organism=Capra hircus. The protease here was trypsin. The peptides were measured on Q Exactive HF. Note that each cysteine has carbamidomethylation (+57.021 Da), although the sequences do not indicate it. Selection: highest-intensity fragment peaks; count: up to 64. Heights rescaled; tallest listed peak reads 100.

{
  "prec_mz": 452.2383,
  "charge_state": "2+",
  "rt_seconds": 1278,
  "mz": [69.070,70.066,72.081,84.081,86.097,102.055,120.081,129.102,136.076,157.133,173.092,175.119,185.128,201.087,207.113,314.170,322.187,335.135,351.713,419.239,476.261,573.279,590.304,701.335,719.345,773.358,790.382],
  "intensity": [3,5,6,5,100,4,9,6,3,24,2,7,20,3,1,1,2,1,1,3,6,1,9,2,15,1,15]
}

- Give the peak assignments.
  175.119 [y1 +R], 322.187 [y2 +F], 419.239 [y3 +P], 476.261 [y4 +G], 590.304 [y5 +N], 719.345 [y6 +E], 790.382 [y7 +A], 185.128 [b2 +IA], 314.170 [b3 +E], 573.279 [y5-NH3], 701.335 [y6-H2O], 773.358 [y7-NH3], 157.133 [a2], 173.092 [AE-CO internal], 201.087 [AE internal], 70.066 [immonium P], 86.097 [immonium L/I], 102.055 [immonium E], 120.081 [immonium F]

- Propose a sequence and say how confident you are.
  #1 IAENGPFR	0.99

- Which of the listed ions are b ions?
  b2 and b3.

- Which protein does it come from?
  Lipocalin/cytosolic fatty-acid binding domain-containing protein (A0A452DPA8), residues 45 to 52 (not unique: other genes encoding it, 1).

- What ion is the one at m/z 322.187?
  At m/z 322.187 the ion is y2, which denotes the last 2 residues (FR), charge 1+.